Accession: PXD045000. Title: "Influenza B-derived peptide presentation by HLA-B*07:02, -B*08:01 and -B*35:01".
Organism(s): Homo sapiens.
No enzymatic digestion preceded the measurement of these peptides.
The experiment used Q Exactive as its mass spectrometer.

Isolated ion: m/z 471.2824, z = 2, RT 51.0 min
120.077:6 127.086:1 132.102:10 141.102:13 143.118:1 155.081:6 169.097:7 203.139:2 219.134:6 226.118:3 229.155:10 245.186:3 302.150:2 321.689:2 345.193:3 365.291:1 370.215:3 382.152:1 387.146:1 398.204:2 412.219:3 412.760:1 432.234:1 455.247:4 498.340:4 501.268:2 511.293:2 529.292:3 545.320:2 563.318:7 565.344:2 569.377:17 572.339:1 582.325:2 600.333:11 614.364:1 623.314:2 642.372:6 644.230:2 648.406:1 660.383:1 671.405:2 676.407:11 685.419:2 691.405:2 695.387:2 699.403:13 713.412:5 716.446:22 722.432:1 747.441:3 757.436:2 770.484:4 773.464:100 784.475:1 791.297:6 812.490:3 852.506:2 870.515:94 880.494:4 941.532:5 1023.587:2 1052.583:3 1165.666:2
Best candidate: APGFARLPL 0.99
PTMs: none | Backbone bonds with an ion: 7 of 8 | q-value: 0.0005
Ions assigned:
internal PG-CO	127.086
y1	132.102
a2	141.102
internal PG	155.081
b2	169.097
b3	226.118
y2	229.155
internal PGF	302.150
internal GFAR	432.234
y4	498.340
internal PGFAR	529.292
y5	569.377
internal PGFARL	642.372
a7	685.419
b7	713.412
y6	716.446
y7	773.464
y8	870.515